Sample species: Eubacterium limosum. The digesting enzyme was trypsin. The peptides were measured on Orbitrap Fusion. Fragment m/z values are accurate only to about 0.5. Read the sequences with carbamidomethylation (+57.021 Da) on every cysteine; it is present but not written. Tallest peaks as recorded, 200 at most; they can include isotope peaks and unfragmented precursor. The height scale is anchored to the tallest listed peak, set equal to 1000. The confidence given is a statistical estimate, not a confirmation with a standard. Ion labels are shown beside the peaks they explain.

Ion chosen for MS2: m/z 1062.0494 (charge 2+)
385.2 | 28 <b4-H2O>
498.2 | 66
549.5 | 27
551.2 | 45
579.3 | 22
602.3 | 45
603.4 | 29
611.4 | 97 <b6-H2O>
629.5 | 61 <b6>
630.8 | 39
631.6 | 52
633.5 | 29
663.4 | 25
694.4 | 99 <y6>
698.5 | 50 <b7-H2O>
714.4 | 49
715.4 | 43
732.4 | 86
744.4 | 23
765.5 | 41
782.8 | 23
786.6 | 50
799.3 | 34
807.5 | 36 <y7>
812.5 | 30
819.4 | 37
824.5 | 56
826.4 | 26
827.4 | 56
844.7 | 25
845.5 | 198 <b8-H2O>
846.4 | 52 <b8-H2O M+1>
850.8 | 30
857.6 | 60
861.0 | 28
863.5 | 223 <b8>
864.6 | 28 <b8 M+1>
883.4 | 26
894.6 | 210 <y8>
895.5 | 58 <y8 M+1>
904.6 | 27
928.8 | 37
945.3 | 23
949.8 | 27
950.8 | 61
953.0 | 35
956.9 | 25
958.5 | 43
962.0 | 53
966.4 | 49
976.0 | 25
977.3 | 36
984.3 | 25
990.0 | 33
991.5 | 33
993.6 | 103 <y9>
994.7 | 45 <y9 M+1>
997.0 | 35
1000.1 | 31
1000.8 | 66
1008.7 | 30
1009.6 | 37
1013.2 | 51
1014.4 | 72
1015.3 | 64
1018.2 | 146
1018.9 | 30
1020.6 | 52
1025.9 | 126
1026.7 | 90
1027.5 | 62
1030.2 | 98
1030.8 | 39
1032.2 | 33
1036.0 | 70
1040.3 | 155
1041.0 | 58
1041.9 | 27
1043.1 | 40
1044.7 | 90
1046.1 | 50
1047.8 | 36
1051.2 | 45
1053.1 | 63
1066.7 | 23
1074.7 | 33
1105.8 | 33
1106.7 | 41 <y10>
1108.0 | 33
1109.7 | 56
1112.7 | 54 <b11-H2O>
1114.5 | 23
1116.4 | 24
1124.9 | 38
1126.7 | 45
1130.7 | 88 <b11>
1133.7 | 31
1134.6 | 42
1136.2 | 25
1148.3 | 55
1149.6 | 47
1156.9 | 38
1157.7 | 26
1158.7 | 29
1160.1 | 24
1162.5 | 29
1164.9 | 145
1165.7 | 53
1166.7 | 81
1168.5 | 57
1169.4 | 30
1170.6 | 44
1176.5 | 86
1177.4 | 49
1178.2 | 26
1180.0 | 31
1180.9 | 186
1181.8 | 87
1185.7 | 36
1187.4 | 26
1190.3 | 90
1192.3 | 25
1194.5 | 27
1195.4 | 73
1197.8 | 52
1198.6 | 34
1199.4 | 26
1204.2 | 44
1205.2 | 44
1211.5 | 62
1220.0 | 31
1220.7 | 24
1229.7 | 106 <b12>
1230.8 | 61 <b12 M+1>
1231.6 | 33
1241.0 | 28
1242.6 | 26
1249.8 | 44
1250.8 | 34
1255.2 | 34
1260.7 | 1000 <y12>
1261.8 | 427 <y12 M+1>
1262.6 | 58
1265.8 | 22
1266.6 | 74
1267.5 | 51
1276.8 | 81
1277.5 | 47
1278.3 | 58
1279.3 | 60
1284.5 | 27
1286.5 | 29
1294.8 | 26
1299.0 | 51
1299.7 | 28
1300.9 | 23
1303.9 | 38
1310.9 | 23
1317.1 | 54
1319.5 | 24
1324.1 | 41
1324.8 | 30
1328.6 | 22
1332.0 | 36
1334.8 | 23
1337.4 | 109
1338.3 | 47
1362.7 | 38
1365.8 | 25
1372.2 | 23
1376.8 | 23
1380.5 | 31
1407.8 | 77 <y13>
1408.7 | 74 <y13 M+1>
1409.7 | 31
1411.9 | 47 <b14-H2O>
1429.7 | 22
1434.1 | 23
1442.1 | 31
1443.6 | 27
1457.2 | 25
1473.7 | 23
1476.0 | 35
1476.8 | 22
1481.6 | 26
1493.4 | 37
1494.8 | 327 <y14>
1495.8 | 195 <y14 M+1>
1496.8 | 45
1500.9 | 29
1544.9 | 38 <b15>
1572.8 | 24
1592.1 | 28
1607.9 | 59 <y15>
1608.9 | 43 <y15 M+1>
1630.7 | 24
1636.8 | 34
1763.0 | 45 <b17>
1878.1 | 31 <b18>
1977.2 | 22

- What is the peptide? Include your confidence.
  SISDLISM(+15.99)PGLVSLDFADVK
Confidence in the match: confident

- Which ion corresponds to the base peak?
  The peak at m/z 1260.7 comes from y12, that is, the last 12 residues (PGLVSLDFADVK), charge 1+.